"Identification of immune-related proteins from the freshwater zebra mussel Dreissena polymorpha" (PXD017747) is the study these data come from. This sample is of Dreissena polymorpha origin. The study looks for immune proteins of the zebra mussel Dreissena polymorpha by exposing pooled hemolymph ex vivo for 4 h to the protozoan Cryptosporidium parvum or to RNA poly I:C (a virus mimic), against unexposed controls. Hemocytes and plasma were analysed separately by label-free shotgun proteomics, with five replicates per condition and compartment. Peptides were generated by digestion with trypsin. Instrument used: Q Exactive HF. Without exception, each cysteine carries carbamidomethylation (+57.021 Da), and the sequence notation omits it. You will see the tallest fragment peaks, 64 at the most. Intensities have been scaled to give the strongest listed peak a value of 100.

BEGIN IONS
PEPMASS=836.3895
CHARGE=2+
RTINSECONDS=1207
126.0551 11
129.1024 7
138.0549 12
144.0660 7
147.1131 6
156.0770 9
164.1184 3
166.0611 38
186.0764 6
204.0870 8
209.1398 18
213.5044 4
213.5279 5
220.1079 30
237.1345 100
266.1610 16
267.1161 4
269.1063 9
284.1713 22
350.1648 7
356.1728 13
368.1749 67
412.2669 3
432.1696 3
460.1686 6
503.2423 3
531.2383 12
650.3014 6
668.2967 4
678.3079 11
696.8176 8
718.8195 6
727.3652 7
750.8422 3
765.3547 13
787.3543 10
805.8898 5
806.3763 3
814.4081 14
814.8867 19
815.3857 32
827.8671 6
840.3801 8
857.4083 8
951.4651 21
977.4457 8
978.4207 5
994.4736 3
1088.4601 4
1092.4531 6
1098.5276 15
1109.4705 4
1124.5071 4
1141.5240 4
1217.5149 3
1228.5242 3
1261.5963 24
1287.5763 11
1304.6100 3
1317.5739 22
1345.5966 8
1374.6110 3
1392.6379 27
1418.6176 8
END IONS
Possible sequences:
1. VHMYFHSGEEK[Carbamyl]HK [60%]
Explained peaks:
ion	m/z
y1 +K	147.11
y2 +H	284.17
y7	857.41
y8 +H	994.47
y9 +F	1141.52
y10 +Y	1304.61
b2 +VH	237.13
b3 +M	368.17
b4 +Y	531.24
b5 +F	678.31
b9	1088.46
b10 +E	1217.51
y1-H2O	129.10
y2-H2O	266.16
y7-NH3	840.38
y8-NH3	977.45
y9-NH3	1124.51
y10-NH3	1287.58
y11-NH3	1418.62
b3-H2O	350.16
a2	209.14
a4	503.24
p-NH3^2	827.87
int(HM)	269.11
int(HMY)	432.17